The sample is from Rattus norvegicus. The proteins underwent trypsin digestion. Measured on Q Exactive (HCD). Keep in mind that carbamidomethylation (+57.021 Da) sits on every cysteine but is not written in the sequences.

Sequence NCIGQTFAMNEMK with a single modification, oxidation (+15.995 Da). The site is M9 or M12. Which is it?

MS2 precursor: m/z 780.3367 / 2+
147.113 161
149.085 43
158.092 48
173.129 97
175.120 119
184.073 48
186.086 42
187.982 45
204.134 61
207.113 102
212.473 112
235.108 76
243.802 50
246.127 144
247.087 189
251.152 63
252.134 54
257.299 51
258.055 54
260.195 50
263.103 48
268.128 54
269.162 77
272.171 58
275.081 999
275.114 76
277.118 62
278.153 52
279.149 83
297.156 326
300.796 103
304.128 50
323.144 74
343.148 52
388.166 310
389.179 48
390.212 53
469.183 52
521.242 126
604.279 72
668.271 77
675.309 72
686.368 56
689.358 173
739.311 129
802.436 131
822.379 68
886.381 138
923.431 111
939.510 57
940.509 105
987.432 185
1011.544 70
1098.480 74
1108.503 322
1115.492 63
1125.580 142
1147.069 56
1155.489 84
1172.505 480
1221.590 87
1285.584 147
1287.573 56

The modification must be on M9, not on M12, to fit y_2+ at 278.153 and y_4+ at 521.242. Site assignment: M9 (NCIGQTFAM[+15.9949]NEMK).

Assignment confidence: confident
Identified fragments:
147.113 y_1+ +K
278.153 y_2+ +M
521.242 y_4+ +NE
668.271 y_5+ +M[+15.9949]
739.311 y_6+ +A
886.381 y_7+ +F
987.432 y_8+ +T
1115.492 y_9+ +Q
1172.505 y_10+ +G
1285.584 y_11+ +I
275.081 b_2+ +NC
388.166 b_3+ +I
389.179 y_3-H2O+
604.279 y_5-CH4SO+
675.309 y_6-CH4SO+
822.379 y_7-CH4SO+
923.431 y_8-CH4SO+
1108.503 y_10-CH4SO+
1155.489 y_10-NH3+
1221.590 y_11-CH4SO+
258.055 b_2-NH3+
247.087 a_2+
158.092 int. GQ-CO
186.086 int. GQ